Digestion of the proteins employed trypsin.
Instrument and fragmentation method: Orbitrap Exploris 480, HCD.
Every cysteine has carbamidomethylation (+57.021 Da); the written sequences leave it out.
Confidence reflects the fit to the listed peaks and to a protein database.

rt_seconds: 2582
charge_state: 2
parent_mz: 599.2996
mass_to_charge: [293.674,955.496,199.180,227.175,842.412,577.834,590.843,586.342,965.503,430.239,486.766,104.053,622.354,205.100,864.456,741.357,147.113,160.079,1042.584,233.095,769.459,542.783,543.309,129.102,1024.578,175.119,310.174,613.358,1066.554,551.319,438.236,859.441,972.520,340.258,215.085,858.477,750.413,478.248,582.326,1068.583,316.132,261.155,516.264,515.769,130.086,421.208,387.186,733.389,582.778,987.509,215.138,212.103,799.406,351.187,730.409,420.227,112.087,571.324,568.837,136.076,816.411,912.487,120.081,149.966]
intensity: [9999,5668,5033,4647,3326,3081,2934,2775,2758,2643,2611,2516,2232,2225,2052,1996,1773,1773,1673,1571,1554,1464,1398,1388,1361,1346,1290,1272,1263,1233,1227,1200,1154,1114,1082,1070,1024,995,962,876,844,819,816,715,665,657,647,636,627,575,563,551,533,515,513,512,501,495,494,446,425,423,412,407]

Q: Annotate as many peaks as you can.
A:
y1	147.11
y2	310.17
y3	438.24
y4	551.32
y5	622.35
y6	750.41
y7	864.46
y8	965.50
y9	1066.55
b2	233.10
y1-H2O	129.10
y1-NH3	130.09
y3-H2O	420.23
y3-NH3	421.21
y6-NH3	733.39
b2-H2O	215.09
b3-H2O	316.13
a2	205.10
imm M	104.05
imm Y	136.08

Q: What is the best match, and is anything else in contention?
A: MTTNQAIQYK
Estimated confidence: 99%
Likely co-fragmented peptide: IILTGDRPTGR, charge 2, m/z 599.85; its peaks: y1 175.12, b2 227.18, b3 340.26, y4 430.24, y5 586.34, b6 613.36, b7 769.46, y8 859.44, y9 972.52, b10 1024.58